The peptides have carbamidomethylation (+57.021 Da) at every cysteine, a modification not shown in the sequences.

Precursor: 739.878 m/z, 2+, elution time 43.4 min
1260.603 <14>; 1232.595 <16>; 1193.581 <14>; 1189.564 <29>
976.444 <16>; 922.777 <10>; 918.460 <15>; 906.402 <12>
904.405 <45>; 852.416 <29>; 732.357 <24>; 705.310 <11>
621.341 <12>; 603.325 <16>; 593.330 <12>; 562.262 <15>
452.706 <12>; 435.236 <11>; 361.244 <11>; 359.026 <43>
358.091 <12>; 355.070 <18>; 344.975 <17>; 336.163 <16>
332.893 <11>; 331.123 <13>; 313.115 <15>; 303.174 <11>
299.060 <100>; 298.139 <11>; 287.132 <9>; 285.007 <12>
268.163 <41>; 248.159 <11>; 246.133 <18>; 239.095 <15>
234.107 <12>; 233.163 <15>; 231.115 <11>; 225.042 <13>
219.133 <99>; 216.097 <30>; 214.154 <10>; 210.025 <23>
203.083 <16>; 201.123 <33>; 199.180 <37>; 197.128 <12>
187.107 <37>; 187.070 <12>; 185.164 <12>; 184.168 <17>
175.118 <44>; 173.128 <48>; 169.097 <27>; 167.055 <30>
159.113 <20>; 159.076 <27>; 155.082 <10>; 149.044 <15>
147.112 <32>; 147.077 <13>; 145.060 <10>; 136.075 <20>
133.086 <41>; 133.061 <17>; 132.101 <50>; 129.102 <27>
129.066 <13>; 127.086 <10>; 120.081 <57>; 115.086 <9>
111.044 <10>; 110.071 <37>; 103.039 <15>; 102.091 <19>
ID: VSVPTHPEAVGDASL [99%]
Modified residues: none; Backbone bonds with an ion: 7 of 14; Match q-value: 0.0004; From protein: Versican core protein (VCAN, P13611); Position in protein: 101-115; Neutral mass: 1477.741 Da
Matched peaks: 132.101 [y1 +L], 219.133 [y2 +S], 1193.581 [y12], 187.107 [b2 +VS], 621.341 [b6], 918.460 [b9 +PEA], 1189.564 [b12 +VGD], 1260.603 [b13 +A], 201.123 [y2-18], 169.097 [b2-18], 268.163 [b3-18], 603.325 [b6-18], 159.113 [a2], 298.139 [int PEA], 331.123 [int GDAS], 336.163 [int PTH], 435.236 [int VPTH], 562.262 [int PTHPE], 110.071 [imm(H)]

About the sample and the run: Sampled organism(s): Homo sapiens. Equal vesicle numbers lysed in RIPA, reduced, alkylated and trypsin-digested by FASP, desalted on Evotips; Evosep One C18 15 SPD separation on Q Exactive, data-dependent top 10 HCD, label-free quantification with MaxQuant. Experimental condition: material: brain-derived extracellular vesicles (prefrontal cortex, post-mortem); clinical group: Alzheimer's disease; extract: enriched-small extracellular vesicles; brain dissociation enzyme: collagenase. Peptides were produced with trypsin as the protease. Fragmentation was carried out by HCD, with Q Exactive as the instrument.